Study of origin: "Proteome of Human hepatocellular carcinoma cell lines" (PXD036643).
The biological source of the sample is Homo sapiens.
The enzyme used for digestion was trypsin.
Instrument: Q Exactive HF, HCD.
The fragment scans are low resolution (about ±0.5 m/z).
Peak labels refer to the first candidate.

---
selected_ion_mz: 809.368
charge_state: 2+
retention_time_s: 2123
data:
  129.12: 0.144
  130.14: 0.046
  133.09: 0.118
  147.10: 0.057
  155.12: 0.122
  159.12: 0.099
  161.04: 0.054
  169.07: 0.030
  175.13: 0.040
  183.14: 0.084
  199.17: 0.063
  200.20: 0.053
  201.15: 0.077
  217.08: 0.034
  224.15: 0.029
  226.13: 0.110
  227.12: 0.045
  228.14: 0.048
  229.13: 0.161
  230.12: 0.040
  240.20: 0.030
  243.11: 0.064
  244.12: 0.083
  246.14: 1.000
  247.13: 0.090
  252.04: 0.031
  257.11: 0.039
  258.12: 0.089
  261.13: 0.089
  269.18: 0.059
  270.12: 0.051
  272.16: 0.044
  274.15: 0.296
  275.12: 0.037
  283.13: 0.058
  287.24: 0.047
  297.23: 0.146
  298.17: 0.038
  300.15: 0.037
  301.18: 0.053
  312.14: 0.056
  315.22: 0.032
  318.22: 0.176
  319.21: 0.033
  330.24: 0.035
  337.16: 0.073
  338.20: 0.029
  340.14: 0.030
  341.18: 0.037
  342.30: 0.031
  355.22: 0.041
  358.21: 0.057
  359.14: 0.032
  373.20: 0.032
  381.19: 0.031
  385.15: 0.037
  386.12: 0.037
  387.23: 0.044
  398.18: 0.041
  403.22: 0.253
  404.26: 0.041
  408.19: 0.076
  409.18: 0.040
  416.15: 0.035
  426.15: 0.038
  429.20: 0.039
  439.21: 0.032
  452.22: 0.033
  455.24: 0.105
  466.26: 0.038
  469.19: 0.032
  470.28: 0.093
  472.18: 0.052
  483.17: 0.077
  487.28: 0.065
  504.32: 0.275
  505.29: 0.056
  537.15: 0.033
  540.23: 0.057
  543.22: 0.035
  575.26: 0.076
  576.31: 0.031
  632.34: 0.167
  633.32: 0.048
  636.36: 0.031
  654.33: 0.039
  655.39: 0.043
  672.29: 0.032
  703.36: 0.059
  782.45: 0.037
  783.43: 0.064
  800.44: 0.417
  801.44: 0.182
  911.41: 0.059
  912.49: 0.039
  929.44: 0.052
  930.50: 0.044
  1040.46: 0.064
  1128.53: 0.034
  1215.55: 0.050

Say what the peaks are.
147.10 (y1), 261.13 (y2), 318.22 (y3), 504.32 (y4), 575.26 (y5), 632.34 (y6), 703.36 (y7), 929.44 (y9), 1128.53 (y11), 1215.55 (y12), 274.15 (b2), 403.22 (b3), 129.12 (y1-H2O), 244.12 (y2-NH3), 300.15 (y3-H2O), 301.18 (y3-NH3), 487.28 (y4-NH3), 782.45 (y8-H2O), 783.43 (y8-NH3), 1040.46 (y10-NH3), 385.15 (b3-H2O), 472.18 (b4-H2O), 543.22 (b5-H2O), 672.29 (b6-NH3), 133.09 (a1), 246.14 (a2), 159.12 (immonium W), 404.26 (b3 13C), 505.29 (y4 13C), 576.31 (y5 13C), 633.32 (y6 13C)

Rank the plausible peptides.
1. C(cam)LESAQEPAGAWGNK (firm)

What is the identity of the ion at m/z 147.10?
The identity of the m/z 147.10 peak is y1: the last residue (K), charge 1+.

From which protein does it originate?
Vigilin (HDLBP, Q00341), residues 53 to 67.

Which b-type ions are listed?
b2 and b3.

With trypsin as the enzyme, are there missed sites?
It has none.